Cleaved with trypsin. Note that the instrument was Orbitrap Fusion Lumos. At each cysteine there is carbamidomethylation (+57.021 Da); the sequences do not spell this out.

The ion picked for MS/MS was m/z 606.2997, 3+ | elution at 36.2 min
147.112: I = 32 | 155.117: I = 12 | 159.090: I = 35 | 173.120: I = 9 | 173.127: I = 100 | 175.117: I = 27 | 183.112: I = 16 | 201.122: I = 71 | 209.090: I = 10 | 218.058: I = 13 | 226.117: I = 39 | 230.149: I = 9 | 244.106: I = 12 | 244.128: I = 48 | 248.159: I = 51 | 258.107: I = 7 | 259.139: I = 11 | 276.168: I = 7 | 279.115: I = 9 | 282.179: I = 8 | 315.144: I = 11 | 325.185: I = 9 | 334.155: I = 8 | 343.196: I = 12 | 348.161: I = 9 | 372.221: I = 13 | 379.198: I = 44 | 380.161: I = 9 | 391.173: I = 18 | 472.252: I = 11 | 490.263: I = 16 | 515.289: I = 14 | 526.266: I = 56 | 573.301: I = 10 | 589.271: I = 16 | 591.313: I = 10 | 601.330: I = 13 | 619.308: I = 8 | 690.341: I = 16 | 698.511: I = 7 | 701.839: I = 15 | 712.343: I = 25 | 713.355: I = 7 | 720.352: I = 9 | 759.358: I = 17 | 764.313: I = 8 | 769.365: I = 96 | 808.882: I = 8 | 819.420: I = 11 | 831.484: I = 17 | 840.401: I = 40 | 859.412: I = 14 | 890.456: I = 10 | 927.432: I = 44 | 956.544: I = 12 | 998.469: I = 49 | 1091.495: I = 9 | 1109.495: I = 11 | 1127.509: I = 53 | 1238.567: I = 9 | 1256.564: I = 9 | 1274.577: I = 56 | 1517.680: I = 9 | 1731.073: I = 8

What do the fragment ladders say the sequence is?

Precursor m/z 606.2997 at 3+ works out to 1815.877 Da neutral mass.

We read the y series from the C-terminus, starting from water plus a proton (19.018):
y1 147.112: +128.094 = K
y2 248.159: +101.047 = T
y3 379.198: +131.039 = M
y4 526.266: +147.068 = F
y5 712.343: +186.077 = W
y6 769.365: +57.022 = G
y7 840.401: +71.036 = A
y8 927.432: +87.031 = S
y9 998.469: +71.037 = A
y10 1127.509: +129.040 = E
y11 1274.577: +147.068 = F
Interval from the last y ion to the full peptide (MH+): 542.31 = a gap, not read here

b-ion series, N-terminus onward, starting at 1.007 (a proton):
b2 201.122: +200.115 = possibly L/I + S, or T + V (order not shown)
b? 819.420: +618.298 = a gap, not read here
b? 890.456: +71.036 = A

From b 201.122, y 1274.577 and the neutral mass: 342.19 = possibly R + W (order not shown)

The steps fix [200.115 Da][342.19 Da]FEASAGWFMTK, where a mass stands for residues that they leave open.

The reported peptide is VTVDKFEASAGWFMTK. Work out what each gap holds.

- VT: calculated 200.116, observed 200.115
- VDK: calculated 342.190, observed 342.19
The peptide's calculated mass is 1815.887 Da.

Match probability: 99%
Explained peaks:
| m/z | ion |
|---|---|
| 173.13 | a2 |
| 769.37 | y6 |
| 201.12 | b2 |
| 1274.58 | y11 |
| 526.27 | y4 |
| 1127.51 | y10 |
| 248.16 | y2 |
| 998.47 | y9 |
| 244.13 | internal DK |
| 379.20 | y3 |
| 927.43 | y8 |
| 840.40 | y7 |
| 159.09 | Imm-W |
| 147.11 | y1 |
| 712.34 | y5 |
| 391.17 | internal GWF |
| 759.36 | y13 2+ |
| 490.26 | internal VDKF |
| 183.11 | b2-H2O |
| 701.84 | y12 2+ |
| 859.41 | y15 2+ |
| 343.20 | internal VDK |
| 244.11 | internal GW |
| 315.14 | internal AGW |
| 819.42 | b7 |
| 1109.50 | y10-H2O |
| 890.46 | b8 |
| 1256.56 | y11-H2O |
| 380.16 | internal FMT |
| 230.15 | y2-H2O |
| 279.12 | internal FM |
| 348.16 | y5-NH3 2+ |
| 334.16 | internal WF |
| 808.88 | y14 2+ |
| 282.18 | b3-H2O |
| 276.17 | internal KF |